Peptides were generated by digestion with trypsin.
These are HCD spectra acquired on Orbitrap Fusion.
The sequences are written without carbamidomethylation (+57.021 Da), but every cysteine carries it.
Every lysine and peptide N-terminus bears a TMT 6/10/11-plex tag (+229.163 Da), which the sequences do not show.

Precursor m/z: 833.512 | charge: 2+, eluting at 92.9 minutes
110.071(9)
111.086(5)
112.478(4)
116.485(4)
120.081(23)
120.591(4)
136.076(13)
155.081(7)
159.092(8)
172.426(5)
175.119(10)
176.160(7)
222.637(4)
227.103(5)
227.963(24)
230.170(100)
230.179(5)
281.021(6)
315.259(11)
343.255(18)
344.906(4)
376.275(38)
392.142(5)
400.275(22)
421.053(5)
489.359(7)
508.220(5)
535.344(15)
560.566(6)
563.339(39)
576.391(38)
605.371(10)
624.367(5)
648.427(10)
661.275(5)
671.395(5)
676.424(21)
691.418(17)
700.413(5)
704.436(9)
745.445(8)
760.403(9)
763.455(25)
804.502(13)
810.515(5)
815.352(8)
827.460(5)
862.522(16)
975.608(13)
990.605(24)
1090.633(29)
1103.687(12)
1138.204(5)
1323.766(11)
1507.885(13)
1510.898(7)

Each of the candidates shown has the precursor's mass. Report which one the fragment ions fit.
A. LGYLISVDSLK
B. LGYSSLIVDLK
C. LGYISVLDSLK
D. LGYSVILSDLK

Select C (LGYISVLDSLK).

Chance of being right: 99%
Peak assignments: Y immonium = 136.08; intact tag = 230.17; a1 = 315.26; b1 = 343.26; y1 = 376.28; b2 = 400.28; y2 = 489.36; a3 = 535.34; b3 = 563.34; y3 = 576.39; a4 = 648.43; b4 = 676.42; y4 = 691.42; b5-18 = 745.45; b5 = 763.46; y5 = 804.50; b6 = 862.52; b7 = 975.61; y7 = 990.61; b8 = 1090.63; y8 = 1103.69; y10 = 1323.77